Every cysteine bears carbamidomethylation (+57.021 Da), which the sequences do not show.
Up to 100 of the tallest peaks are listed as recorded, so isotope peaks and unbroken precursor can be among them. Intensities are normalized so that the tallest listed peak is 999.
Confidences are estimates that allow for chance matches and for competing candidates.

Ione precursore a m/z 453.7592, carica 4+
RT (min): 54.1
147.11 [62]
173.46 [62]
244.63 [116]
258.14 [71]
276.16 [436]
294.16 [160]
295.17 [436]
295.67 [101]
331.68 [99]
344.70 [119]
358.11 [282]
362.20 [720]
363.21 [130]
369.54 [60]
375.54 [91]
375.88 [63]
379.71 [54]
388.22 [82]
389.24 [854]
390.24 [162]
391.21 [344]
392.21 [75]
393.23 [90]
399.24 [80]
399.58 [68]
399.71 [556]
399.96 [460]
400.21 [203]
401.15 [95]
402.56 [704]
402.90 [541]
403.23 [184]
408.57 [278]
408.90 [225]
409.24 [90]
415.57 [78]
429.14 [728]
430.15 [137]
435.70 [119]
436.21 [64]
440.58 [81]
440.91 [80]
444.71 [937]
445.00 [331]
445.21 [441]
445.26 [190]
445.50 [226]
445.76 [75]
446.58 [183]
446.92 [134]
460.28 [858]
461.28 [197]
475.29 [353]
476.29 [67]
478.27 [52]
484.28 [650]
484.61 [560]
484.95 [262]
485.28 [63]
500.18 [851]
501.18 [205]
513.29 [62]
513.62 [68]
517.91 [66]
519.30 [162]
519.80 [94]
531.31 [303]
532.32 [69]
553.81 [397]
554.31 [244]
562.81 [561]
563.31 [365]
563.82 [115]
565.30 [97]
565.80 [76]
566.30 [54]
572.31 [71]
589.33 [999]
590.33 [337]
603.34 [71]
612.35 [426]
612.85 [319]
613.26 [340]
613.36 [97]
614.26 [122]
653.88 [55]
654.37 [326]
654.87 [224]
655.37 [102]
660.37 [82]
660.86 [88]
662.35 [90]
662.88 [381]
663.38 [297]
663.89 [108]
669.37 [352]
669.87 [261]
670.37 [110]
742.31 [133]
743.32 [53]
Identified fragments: 147.11 y1, 362.20 y3, 475.29 y4, 589.33 y5, 295.17 y5²⁺, 344.70 y6²⁺, 388.22 y7²⁺, 662.88 y13²⁺, 294.16 b3, 391.21 b4, 244.63 b5²⁺, 519.30 b11²⁺, 562.81 b12²⁺, 375.54 b12³⁺, 612.35 b13²⁺, 408.57 b13³⁺, 669.37 b14²⁺, 446.58 b14³⁺, 484.28 b15³⁺, 513.29 b16³⁺, 258.14 y2-NH3, 572.31 y5-NH3, 379.71 y7-NH3²⁺, 653.88 y13-H2O²⁺, 654.37 y13-NH3²⁺, 553.81 b12-H2O²⁺, 603.34 b13-H2O²⁺, 660.37 b14-H2O²⁺, 295.67 y5²⁺ 13C, 363.21 y3 13C, 375.88 b12³⁺ 13C, 392.21 b4 13C, 408.90 b13³⁺ 13C, 409.24 b13³⁺ 13C2, 446.92 b14³⁺ 13C, 476.29 y4 13C, 484.61 b15³⁺ 13C, 484.95 b15³⁺ 13C2, 485.28 b15³⁺ 13C3, 513.62 b16³⁺ 13C, 519.80 b11²⁺ 13C, 554.31 b12-H2O²⁺ 13C, 563.31 b12²⁺ 13C, 563.82 b12²⁺ 13C2, 590.33 y5 13C, 612.85 b13²⁺ 13C, 613.36 b13²⁺ 13C2, 654.87 y13-NH3²⁺ 13C, 655.37 y13-NH3²⁺ 13C2, 660.86 b14-H2O²⁺ 13C, 663.38 y13²⁺ 13C, 663.89 y13²⁺ 13C2, 669.87 b14²⁺ 13C, 670.37 b14²⁺ 13C2
Likeliest peptide: HGVPPPGKPVASVNISQK
Estimated confidence: confident
Theoretical neutral mass: 1811.0054 Da | Precursor error: +1.3 ppm | Bonds covered: 10 of 17 | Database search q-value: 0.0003 | Order taken from the database: H1-V3, P6-A11

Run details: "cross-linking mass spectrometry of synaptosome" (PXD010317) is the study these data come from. The sample material stems from Mus musculus. Cross-linking mass spectrometry with the MS-cleavable cross-linker DSSO was used to map protein-protein interactions and complex architecture in synaptosome and microsome fractions from mouse hippocampus and cerebellum. Each preparation was fractionated by strong cation exchange and the later, higher-charged fractions were analysed by LC-MS. Sample conditions: run type: fraction series; strain: C57BL/6; material: hippocampus; extract: synaptosome fraction; treatment: DSSO cross-linking; fraction: SCX fraction 19. Proteins were proteolysed with trypsin. Mass spectrometer LTQ Orbitrap Elite, fragmentation CID.